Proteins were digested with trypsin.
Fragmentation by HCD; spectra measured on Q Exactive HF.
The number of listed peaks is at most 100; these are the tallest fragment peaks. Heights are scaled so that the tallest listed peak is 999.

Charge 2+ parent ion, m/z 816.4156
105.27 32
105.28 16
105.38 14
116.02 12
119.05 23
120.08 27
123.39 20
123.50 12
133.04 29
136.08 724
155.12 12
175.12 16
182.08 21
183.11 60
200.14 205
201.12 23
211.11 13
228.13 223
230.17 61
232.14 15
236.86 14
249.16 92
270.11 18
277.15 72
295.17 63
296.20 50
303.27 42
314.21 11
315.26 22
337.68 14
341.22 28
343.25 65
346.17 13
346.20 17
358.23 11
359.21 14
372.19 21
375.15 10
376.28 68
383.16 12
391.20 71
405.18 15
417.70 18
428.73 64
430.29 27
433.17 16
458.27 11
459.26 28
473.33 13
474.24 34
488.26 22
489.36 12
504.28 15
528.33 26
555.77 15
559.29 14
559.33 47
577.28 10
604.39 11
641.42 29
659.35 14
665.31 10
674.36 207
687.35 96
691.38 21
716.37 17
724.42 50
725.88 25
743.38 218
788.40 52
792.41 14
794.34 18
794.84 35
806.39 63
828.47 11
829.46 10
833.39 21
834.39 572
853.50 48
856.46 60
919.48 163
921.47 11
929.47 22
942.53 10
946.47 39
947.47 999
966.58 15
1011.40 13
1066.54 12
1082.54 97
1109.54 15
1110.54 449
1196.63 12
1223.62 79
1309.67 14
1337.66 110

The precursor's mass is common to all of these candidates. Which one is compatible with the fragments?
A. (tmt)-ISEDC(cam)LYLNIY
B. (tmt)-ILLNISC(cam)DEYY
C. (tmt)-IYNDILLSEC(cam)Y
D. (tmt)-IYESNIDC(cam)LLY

A ((tmt)-ISEDC(cam)LYLNIY).

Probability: 0.99
Peak assignments:
- 133.04: imm(C(cam))
- 136.08: imm(Y)
- 182.08: y1
- 200.14: internal LN-CO
- 228.13: internal LN
- 230.17: cleaved tag
- 277.15: y2-H2O
- 295.17: y2
- 315.26: a1
- 341.22: internal LNI
- 343.25: b1
- 391.20: y3-H2O
- 430.29: b2
- 504.28: y4-H2O
- 559.33: b3
- 674.36: b4
- 806.39: a5
- 834.39: b5
- 919.48: a6
- 929.47: b6-H2O
- 947.47: b6
- 1082.54: a7
- 1110.54: b7
- 1223.62: b8
- 1309.67: a9
- 1337.66: b9